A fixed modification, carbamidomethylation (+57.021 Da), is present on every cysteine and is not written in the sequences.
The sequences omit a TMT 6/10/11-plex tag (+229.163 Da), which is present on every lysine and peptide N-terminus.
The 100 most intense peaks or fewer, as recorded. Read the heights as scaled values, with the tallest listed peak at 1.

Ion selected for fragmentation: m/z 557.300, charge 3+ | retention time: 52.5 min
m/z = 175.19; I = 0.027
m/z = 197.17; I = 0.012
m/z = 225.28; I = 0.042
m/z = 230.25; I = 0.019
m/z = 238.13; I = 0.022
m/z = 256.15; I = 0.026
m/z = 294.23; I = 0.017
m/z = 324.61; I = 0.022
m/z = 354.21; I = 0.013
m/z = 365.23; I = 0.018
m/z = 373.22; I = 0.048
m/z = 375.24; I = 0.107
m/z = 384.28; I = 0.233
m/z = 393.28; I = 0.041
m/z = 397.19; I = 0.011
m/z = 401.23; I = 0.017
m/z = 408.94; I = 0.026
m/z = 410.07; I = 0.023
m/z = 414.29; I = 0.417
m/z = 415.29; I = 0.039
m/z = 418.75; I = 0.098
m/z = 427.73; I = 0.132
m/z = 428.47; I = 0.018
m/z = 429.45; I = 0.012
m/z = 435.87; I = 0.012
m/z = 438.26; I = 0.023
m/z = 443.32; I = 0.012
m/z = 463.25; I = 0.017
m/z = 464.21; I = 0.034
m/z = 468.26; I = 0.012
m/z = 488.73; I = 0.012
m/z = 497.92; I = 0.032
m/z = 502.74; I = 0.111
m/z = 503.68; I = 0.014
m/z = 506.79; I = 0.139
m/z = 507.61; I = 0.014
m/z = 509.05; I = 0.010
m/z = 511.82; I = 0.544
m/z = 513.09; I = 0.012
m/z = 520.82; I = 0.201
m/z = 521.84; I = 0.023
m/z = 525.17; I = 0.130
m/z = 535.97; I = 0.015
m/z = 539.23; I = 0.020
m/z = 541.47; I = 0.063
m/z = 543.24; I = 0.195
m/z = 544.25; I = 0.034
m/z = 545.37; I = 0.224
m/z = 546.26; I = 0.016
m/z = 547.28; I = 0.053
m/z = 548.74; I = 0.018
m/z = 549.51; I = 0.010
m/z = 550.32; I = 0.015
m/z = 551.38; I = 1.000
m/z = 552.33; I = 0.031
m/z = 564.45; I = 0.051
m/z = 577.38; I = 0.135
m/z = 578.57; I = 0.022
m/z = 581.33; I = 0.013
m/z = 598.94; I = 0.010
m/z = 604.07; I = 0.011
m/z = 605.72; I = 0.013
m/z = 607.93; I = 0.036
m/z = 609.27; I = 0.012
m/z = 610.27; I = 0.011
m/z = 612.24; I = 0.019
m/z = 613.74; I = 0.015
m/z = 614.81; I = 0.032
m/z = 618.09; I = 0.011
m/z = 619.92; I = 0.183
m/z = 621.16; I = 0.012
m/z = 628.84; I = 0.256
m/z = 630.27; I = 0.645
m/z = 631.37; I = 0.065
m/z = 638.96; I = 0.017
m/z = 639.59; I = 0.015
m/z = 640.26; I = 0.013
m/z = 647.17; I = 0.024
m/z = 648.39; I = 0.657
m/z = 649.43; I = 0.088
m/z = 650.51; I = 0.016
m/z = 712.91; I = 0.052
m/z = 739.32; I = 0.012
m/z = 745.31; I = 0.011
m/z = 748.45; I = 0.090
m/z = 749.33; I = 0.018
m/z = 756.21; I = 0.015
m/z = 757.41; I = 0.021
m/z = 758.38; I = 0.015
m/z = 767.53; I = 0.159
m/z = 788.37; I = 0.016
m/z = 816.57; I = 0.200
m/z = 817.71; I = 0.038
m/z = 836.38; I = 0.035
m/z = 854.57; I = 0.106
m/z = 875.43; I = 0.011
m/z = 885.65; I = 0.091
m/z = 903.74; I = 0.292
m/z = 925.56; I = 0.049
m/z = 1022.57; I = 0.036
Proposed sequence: YALAPASHSEPAAR
Match probability: 99%
Mods: only the fixed ones; Elemental formula: C71[13C]4H117N20[15N]O22; Calculated mass: 1668.8787 Da; Cleavages seen: 12 of 13; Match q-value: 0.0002; Protein: Uncharacterized protein (PAPYR_8664, A0ABQ8UA89); Taxon: Paratrimastix pyriformis
Peak identities:
175.19  y1+
375.24  y7-H2O++
384.28  y7++
393.28  b1+
414.29  y4+
415.29  y4+ isotope
418.75  y8-H2O++
427.73  y8++
464.21  b2+
502.74  y10-H2O++
511.82  y10++
520.82  b8++
543.24  y5+
544.25  y5+ isotope
547.28  y11++
551.38  precursor-H2O+++
564.45  b9++
577.38  b3+
578.57  b3+ isotope
619.92  b10-H2O++
628.84  b10++
630.27  y6+
631.37  y6+ isotope
648.39  b4+
649.43  b4+ isotope
712.91  b12++
748.45  b13++
767.53  y7+
816.57  b6+
817.71  b6+ isotope
854.57  y8+
903.74  b7+
925.56  y9+

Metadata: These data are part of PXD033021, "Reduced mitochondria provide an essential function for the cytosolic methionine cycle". Origin (species): Paratrimastix pyriformis. Recorded for this sample: material: cells; tmt channels: differential centrifugation subcellular fractions (LOPIT). The digest was prepared with trypsin. The peptide ions were fragmented by CID; the mass spectrometer was Orbitrap Fusion. Fragment tolerance: 0.5 m/z.